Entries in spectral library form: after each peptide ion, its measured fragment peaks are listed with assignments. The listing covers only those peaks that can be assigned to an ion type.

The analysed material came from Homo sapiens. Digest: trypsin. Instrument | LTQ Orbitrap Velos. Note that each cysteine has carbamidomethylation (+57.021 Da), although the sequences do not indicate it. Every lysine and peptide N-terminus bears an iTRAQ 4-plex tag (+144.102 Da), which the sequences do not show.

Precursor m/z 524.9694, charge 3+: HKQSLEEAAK
[
110.070; 65.1 <imm(H)>
145.106; 42.0 <whole tag>
291.213; 100.0 <y1>
341.714; 24.1 <b3++>
362.249; 59.1 <y2>
376.224; 49.2 <b4-H2O++>
385.228; 45.2 <b4++>
432.767; 23.4 <b5-H2O++>
433.287; 80.6 <y3>
441.771; 34.9 <b5++>
506.292; 84.3 <b6++>
518.967; 37.6 <p-H2O+++>
544.319; 19.8 <y4-H2O>
562.328; 59.7 <y4>
570.812; 51.7 <b7++>
646.372; 59.7 <y9++>
673.361; 19.5 <y5-H2O>
691.370; 61.5 <y5>
]
Est. probability: 99%

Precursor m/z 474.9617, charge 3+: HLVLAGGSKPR
[
110.071; 50.4 <imm(H)>
145.107; 28.8 <whole tag>
175.119; 27.9 <y1>
185.165; 39.8 <internal LV-CO>
213.159; 30.3 <internal LV>
272.171; 20.8 <y2>
282.168; 25.2 <b1>
373.225; 22.4 <y6++>
395.252; 31.0 <b2>
408.743; 36.4 <y7++>
465.286; 52.1 <y8++>
494.320; 45.9 <b3>
514.819; 29.1 <y9++>
571.362; 22.9 <y10++>
607.406; 14.4 <b4>
688.420; 18.6 <y5>
745.442; 91.9 <y6>
816.480; 100.0 <y7>
929.564; 69.5 <y8>
1028.633; 53.0 <y9>
]
Est. probability: 99%

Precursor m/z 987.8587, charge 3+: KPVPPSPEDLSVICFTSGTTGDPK
[
145.108; 3.2 <whole tag>
274.122; 2.8 <internal IC>
291.216; 8.2 <y1>
342.129; 5.2 <internal PED>
370.257; 2.5 <y2-H2O>
388.268; 100.0 <y2>
417.307; 8.9 <b1>
447.787; 2.7 <b6++>
560.319; 2.3 <y4>
560.834; 3.6 <b8++>
585.433; 6.0 <a3>
613.429; 39.3 <b3>
618.348; 32.7 <b9++>
623.263; 6.3 <internal PPSPED>
661.359; 2.5 <y5>
674.890; 11.8 <b10++>
709.401; 40.4 <b11-H2O++>
718.407; 11.8 <b11++>
758.936; 13.5 <b12-H2O++>
767.941; 3.2 <b12++>
819.435; 4.2 <y7>
876.557; 5.2 <b6-H2O>
894.567; 5.3 <b6>
906.463; 3.8 <y8>
]
Est. probability: 99%